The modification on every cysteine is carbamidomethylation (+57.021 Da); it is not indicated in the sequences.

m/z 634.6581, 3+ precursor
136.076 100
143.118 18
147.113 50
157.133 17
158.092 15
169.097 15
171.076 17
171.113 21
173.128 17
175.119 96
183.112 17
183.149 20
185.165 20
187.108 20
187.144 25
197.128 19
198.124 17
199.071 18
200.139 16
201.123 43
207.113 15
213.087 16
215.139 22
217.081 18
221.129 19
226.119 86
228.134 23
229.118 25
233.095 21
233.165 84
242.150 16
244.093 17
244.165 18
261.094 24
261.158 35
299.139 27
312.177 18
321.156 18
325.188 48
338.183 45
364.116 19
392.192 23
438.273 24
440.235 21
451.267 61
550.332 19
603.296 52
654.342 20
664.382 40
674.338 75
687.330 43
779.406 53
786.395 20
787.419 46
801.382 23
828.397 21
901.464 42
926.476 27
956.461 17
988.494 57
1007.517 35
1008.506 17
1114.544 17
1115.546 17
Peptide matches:
#1 PQVLSEM[Oxidation]ISNLAYQHR 99%
Modifications: oxidation on M7; Error: +3.1 ppm; Explained intensity: 40%; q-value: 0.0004; From protein: Proteasome subunit beta type-3 (pbs-3, Q23237); Location: 84-99; Organism: Caenorhabditis elegans; Measured neutral mass: 1900.952 Da
Assigned peaks: y1 = 175.119; y2 = 312.177; y3 = 440.235; y4 = 603.296; y5 = 674.338; y6 = 787.419; y7 = 901.464; y8 = 988.494; b2 = 226.119; b3 = 325.188; b4 = 438.273; b6 = 654.342; b7 = 801.382; b10 = 1115.546; y1-NH3 = 158.092; a2 = 198.124; int. SEM[Oxidation] = 364.116; Y immonium = 136.076

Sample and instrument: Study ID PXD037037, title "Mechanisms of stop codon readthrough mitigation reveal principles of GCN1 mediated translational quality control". Species in the dataset: Caenorhabditis elegans and Homo sapiens. Proteolysis: trypsin. Which instrument and fragmentation? Q Exactive HF and HCD.